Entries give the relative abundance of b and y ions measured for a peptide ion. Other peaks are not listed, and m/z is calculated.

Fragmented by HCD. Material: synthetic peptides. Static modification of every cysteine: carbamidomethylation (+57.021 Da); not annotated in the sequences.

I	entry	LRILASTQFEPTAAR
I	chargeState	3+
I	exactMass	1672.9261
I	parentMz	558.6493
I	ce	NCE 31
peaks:
515.2936 100 (y5); 791.4046 27 (y7); 883.5359 25 (b8); 258.1505 23 (y5^2); 644.3362 21 (y6); 567.3977 15 (b5)
654.4297 12 (b6); 418.2408 9 (y4); 755.4774 9 (b7); 496.3606 7 (b4); 175.1190 6 (y1); 317.1932 5 (y3)
1030.6044 4 (b9); 1159.6470 4 (b10); 246.1561 3 (y2); 515.8058 3 (b9^2); 919.4632 3 (y8); 284.2025 2 (b5^2)
378.2423 2 (b7^2); 383.2765 1 (b3); 442.2716 1 (b8^2)

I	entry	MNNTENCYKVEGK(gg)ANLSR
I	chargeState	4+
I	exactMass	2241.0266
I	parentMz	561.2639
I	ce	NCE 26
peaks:
704.3360 100 (y17^3); 666.3217 94 (y16^3); 628.3074 70 (y15^3); 560.3151 63 (y5); 489.2780 54 (y4); 826.9123 48 (y13^2)
246.0907 44 (b2); 375.2350 37 (y3); 891.4336 37 (y14^2); 660.9683 34 (b16^3); 608.3439 27 (y10^2); 262.1510 26 (y2)
689.8755 25 (y11^2); 769.8908 23 (y12^2); 941.9575 21 (y15^2); 594.6248 19 (y14^3); 430.2408 15 (y7^2); 551.6106 12 (y13^3)
859.4744 12 (y7); 988.5170 9 (y8); 360.1336 7 (b3); 175.1190 6 (y1)

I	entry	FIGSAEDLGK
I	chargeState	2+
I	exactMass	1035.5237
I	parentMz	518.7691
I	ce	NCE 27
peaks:
776.3785 100 (y8); 261.1598 23 (b2); 719.3570 5 (y7); 317.2183 4 (y3); 632.3250 4 (y6); 889.4625 4 (y9)
318.1812 3 (b3); 445.2349 3 (y9^2); 204.1343 2 (y2); 432.2453 2 (y4); 561.2878 2 (y5)

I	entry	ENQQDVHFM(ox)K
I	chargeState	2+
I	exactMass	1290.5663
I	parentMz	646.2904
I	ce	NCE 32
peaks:
147.1128 100 (y1); 578.2755 53 (y4); 441.2166 43 (y3); 792.3709 41 (y6); 294.1482 28 (y2); 677.3439 25 (y5)
920.4294 22 (y7); 244.0928 19 (b2); 372.1514 17 (b3); 581.7691 14 (y9^2); 1048.4880 10 (y8); 851.3642 9 (b7)
524.7477 4 (y8^2); 1162.5310 3 (y9)

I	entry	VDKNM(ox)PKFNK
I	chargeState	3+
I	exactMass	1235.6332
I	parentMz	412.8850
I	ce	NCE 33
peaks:
633.3719 100 (y5); 569.2897 62 (y9^2); 147.1128 46 (y1); 408.2242 46 (y3); 261.1557 42 (y2); 511.7762 36 (y8^2)
894.4502 36 (y7); 215.1026 19 (b2); 780.4073 19 (y6); 447.7287 17 (y7^2); 536.3191 17 (y4); 457.2405 7 (b4)
390.7073 6 (y6^2); 343.1976 5 (b3); 317.1896 4 (y5^2)

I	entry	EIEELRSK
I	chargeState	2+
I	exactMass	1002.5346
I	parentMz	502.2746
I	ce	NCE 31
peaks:
761.4152 100 (y6); 632.3726 40 (y5); 503.3300 34 (y4); 390.2459 15 (y3); 243.1339 14 (b2); 381.2112 14 (y6^2)
437.7533 12 (y7^2); 234.1448 5 (y2); 857.4363 5 (b7); 147.1128 4 (y1); 316.6899 4 (y5^2); 874.4993 3 (y7)
770.4043 2 (b6)

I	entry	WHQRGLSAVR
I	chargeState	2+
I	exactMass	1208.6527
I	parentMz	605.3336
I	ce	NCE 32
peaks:
175.1190 100 (y1); 324.1455 54 (b2); 1035.5482 40 (b9); 602.3621 23 (y6); 468.7436 20 (b8^2); 936.4799 15 (b8)
512.2939 12 (y9^2); 518.2778 11 (b9^2); 443.7645 9 (y8^2); 452.2041 9 (b3); 608.3052 9 (b4); 432.2565 7 (y4)
433.2250 4 (b7^2); 778.4107 3 (b6)

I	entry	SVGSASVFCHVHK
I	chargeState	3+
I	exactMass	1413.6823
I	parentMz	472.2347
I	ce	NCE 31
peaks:
614.7982 100 (y11^2); 827.3981 96 (y6); 187.1077 65 (b2); 507.2529 41 (y8^2); 680.3297 39 (y5); 284.1717 37 (y2)
1013.4985 28 (y8); 926.4665 27 (y7); 542.7715 26 (y9^2); 147.1128 25 (y1); 520.2991 20 (y4); 414.2027 17 (y6^2)
586.2875 17 (y10^2); 463.7369 15 (y7^2); 383.2401 14 (y3); 402.1983 7 (b5); 1084.5356 7 (y9); 244.1292 6 (b3)
664.3324 2 (y12^2)

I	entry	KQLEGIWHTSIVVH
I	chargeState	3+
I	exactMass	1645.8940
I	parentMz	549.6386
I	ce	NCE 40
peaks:
156.0768 100 (y1); 255.1452 20 (y2); 655.3774 6 (y6); 669.3930 6 (b6); 257.1608 4 (b2); 354.2136 4 (y3)
792.4363 4 (y7); 396.7218 3 (y7^2); 496.7693 3 (b8^2); 547.2931 3 (b9^2); 554.3297 3 (y5); 590.8091 3 (b10^2)
855.4723 3 (b7); 370.2449 2 (b3); 556.3090 2 (b5); 978.5156 2 (y8); 489.7614 1 (y8^2); 499.2875 1 (b4)

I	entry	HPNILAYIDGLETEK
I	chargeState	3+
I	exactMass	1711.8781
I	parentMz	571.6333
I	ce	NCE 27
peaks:
791.3781 100 (y7); 809.4304 65 (b7); 646.3671 62 (b6); 676.3512 34 (y6); 904.4622 24 (y8); 462.2459 14 (b4)
575.3300 13 (b5); 506.2457 10 (y4); 147.1128 8 (y1); 377.2031 8 (y3); 235.1190 6 (b2); 323.6872 6 (b6^2)
1067.5255 6 (y9); 452.7347 5 (y8^2); 288.1686 4 (b5^2); 405.2189 4 (b7^2); 619.3297 4 (y5); 922.5145 4 (b8)
1138.5626 4 (y10); 276.1554 3 (y2); 1094.5629 3 (b10)

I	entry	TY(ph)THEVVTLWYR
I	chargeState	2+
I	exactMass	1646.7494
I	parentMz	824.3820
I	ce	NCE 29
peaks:
1065.5728 100 (y8); 936.5302 89 (y7); 837.4617 82 (y6); 738.3933 71 (y5); 652.3433 55 (y10^2); 712.2338 52 (b5)
601.8195 43 (y9^2); 811.3022 43 (b6); 583.1912 41 (b4); 910.3706 40 (b7); 524.2616 39 (y3); 1202.6317 32 (y9)
175.1190 29 (y1); 446.1323 27 (b3); 1303.6793 25 (y10); 345.0846 20 (b2); 637.3456 17 (y4); 773.8582 17 (y11^2)
338.1823 10 (y2); 1124.5023 7 (b9)